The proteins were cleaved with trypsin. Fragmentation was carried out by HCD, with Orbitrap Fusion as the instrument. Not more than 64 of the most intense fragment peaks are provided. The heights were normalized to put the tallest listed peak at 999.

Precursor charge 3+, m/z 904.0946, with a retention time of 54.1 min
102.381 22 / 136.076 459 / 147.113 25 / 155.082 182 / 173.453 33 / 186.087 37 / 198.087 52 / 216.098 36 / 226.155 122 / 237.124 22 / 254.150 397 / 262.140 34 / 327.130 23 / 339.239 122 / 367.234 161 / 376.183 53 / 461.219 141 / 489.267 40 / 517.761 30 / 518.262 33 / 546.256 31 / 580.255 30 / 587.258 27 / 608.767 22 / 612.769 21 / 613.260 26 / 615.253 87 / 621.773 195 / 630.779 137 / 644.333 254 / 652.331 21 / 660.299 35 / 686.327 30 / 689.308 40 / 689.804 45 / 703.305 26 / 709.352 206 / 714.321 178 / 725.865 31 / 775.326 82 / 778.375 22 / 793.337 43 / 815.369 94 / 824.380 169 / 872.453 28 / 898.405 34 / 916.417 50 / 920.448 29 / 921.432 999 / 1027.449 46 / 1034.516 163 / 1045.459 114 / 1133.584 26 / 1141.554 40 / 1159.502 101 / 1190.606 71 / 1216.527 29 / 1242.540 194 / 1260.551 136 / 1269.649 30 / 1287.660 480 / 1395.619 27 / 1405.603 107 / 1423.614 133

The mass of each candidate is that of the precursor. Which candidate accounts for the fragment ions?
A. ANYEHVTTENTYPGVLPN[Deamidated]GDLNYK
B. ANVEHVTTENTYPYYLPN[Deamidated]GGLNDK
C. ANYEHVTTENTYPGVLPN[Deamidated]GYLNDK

Option C.

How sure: 0.99
Ion assignments: 136.076 is imm Y | 147.113 is y1 | 155.082 is internal-PG | 186.087 is b2 | 198.087 is internal-NT-18 | 216.098 is internal-NT | 254.150 is internal-PGV | 262.140 is y2 | 367.234 is internal-PGVL | 376.183 is y3 | 461.219 is y8(2+) | 489.267 is y4 | 517.761 is y9(2+) | 518.262 is y9(2+) iso1 | 546.256 is internal-PN[Deamidated]GYL | 580.255 is b10(2+) | 587.258 is a5 | 615.253 is b5 | 621.773 is b11-18(2+) | 630.779 is b11(2+) | 644.333 is y12(2+) | 652.331 is y5 | 660.299 is internal-PN[Deamidated]GYLN | 686.327 is a6 | 703.305 is b12-18(2+) | 709.352 is y6 | 714.321 is b6 | 725.865 is y13(2+) | 815.369 is b7 | 824.380 is y7 | 916.417 is b8 | 921.432 is y8 | 1027.449 is b9-18 | 1034.516 is y9 | 1045.459 is b9 | 1133.584 is y10 | 1159.502 is b10 | 1190.606 is y11 | 1242.540 is b11-18 | 1260.551 is b11 | 1269.649 is y12-18 | 1287.660 is y12 | 1395.619 is a12 | 1405.603 is b12-18 | 1423.614 is b12